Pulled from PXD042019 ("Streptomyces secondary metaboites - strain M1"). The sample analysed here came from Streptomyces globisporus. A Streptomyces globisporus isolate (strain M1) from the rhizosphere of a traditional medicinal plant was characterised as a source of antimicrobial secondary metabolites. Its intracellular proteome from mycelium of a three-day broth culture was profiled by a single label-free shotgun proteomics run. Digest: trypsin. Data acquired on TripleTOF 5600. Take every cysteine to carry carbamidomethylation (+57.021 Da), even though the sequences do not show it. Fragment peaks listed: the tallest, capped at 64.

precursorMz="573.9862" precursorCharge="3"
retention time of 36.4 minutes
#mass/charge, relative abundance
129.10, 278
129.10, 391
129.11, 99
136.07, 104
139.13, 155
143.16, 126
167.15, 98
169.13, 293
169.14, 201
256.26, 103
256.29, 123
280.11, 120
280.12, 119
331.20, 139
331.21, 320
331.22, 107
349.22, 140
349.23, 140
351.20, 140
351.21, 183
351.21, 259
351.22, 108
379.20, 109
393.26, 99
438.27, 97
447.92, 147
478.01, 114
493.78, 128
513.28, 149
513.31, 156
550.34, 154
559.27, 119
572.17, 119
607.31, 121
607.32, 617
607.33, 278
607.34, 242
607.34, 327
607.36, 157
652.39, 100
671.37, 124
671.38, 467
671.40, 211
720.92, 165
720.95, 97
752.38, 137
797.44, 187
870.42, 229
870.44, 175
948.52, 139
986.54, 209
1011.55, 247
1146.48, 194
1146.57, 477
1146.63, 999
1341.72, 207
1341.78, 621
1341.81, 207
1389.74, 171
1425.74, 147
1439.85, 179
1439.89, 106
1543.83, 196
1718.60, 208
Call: (pyro)-QAPVKNLVGEVRDGVR [high]
Modified residues: cyclisation to pyroglutamate on the N-terminus; Formula: C74H126N24O23; Monoisotopic mass: 1718.9428 Da; Intensity explained: 24%; Bond coverage: 6 of 15
Annotated peaks: y(12) = 1341.78, y(12)^2 = 671.38, y(3) = 331.21, y(11)^2 = 607.34, y(9) = 986.54, y(6)^2 = 351.21, y(8)-NH3 = 870.44, b(13) = 1389.74, y(13)^2 = 720.92, a(4) = 351.20, y(9)^2 = 493.78, b(3) = 280.12, b(4) = 379.20, immonium R = 129.11